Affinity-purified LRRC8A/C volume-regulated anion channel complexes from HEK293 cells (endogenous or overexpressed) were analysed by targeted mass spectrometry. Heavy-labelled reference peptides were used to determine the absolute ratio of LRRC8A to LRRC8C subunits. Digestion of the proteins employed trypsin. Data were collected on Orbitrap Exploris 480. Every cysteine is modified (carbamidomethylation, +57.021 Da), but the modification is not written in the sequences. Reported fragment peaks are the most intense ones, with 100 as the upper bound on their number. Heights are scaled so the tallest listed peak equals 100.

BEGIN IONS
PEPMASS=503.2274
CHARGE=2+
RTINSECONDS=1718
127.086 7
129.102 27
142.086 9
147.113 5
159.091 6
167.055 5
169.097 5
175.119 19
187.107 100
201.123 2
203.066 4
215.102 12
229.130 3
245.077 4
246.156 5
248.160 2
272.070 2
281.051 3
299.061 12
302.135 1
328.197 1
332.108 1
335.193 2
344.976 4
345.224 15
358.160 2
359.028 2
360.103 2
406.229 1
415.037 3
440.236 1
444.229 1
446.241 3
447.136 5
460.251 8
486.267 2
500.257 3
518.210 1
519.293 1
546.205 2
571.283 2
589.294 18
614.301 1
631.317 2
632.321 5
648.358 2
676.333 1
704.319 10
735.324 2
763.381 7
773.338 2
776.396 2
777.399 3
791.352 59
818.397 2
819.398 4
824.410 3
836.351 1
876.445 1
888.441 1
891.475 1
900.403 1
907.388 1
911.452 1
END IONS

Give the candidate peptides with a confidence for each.
DVSDEDVAR [very high]

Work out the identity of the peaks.
175.119 y1; 246.156 y2; 345.224 y3; 460.251 y4; 589.294 y5; 704.319 y6; 791.352 y7; 215.102 b2; 302.135 b3; 546.205 b5; 229.130 y2-17; 328.197 y3-17; 571.283 y5-18; 773.338 y7-18; 187.107 a2; 518.210 a5; 203.066 SD internal; 245.077 DE internal; 332.108 SDE internal; 360.103 DED internal; 447.136 SDED internal

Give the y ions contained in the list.
y1, y2, y3, y4, y5, y6 and y7.